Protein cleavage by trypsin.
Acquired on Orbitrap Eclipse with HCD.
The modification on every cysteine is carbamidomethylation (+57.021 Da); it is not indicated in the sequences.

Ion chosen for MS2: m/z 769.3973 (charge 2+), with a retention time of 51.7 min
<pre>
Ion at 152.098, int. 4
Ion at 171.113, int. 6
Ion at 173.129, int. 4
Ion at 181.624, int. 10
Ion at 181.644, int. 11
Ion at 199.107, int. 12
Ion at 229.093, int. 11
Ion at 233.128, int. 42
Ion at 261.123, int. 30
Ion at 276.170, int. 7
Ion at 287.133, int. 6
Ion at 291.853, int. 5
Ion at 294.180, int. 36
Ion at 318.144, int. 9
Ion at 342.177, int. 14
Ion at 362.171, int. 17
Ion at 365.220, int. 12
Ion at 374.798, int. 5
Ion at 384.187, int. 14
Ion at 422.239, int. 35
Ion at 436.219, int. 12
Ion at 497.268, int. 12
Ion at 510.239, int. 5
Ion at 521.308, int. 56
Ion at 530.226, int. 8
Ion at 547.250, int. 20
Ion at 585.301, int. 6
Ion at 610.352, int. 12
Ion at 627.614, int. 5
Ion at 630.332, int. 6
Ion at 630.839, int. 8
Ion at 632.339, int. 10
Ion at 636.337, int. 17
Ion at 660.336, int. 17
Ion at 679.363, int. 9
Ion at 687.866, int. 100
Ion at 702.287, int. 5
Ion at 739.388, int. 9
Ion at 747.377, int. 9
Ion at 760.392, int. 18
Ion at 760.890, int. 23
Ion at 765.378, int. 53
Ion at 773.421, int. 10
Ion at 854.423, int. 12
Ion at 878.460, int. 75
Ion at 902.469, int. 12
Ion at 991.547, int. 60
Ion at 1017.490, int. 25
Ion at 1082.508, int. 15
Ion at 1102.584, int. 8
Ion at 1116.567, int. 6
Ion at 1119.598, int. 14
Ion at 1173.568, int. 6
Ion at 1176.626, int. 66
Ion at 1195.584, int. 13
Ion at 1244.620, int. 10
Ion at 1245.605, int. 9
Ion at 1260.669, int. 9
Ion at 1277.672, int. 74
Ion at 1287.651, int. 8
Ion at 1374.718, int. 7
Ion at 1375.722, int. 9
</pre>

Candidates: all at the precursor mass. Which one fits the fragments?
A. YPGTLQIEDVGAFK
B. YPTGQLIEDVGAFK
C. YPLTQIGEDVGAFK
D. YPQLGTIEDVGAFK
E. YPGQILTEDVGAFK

B, that is, YPTGQLIEDVGAFK. The b and y ions that match come to 20 for A, 23 for B, 16 for C, 18 for D and 17 for E.

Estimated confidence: near certain
Fragment ions:
* 171.113 = internal PT-CO
* 199.107 = internal PT
* 233.128 = a_2
* 261.123 = b_2
* 276.170 = y_2-H2O
* 287.133 = internal TGQ
* 294.180 = y_2
* 362.171 = b_3
* 365.220 = y_3
* 384.187 = internal PTGQ
* 422.239 = y_4
* 497.268 = internal PTGQL
* 521.308 = y_5
* 530.226 = b_5-NH3
* 547.250 = b_5
* 610.352 = internal PTGQLI
* 630.332 = y_12-H2O++
* 630.839 = y_12-H2O++ M+1
* 632.339 = a_6
* 636.337 = y_6
* 660.336 = b_6
* 679.363 = y_13-NH3++
* 687.866 = y_13++
* 747.377 = y_7-H2O
* 760.392 = prec-H2O++
* 760.890 = prec-NH3++
* 765.378 = y_7
* 773.421 = b_7
* 878.460 = y_8
* 902.469 = b_8
* 991.547 = y_9
* 1017.490 = b_9
* 1102.584 = y_10-NH3
* 1116.567 = b_10
* 1119.598 = y_10
* 1173.568 = b_11
* 1176.626 = y_11
* 1244.620 = b_12
* 1277.672 = y_12
* 1374.718 = y_13
* 1375.722 = y_13 M+1